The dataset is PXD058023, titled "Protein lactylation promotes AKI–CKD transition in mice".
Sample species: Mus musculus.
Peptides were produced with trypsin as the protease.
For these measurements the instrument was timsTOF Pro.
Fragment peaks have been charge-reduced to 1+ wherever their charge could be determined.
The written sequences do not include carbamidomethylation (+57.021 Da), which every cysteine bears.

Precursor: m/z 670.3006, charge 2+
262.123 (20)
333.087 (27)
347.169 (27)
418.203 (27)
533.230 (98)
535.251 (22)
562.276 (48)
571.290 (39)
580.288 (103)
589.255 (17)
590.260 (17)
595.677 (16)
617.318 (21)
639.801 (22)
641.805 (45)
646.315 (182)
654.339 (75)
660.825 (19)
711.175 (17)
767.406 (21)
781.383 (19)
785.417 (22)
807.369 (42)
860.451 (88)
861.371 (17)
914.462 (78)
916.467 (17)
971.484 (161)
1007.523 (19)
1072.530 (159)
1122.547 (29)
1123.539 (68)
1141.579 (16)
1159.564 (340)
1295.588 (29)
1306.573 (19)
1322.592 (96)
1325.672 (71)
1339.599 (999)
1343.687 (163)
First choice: GCDFK[hydroxyisobutyryl]IDAGDR
How sure: 0.90
Alternative assignments: n/a
Backbone bonds with an ion: 7 of 10 | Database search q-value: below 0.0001 | Protein match: PDZ and LIM domain protein 7 (Pdlim7, Q3TJD7) | Location: 402-412 | Protein's organism: Mus musculus | Neutral mass: 1338.587 Da | Order not shown by the fragments: G1-C2, G9-R11
Ions assigned: b3 333.087, y3 347.169, y4 418.203, y5 533.230, y6 646.315, b6 807.369, y7 860.451, y8 1007.523, y9 1122.547, prec 1339.599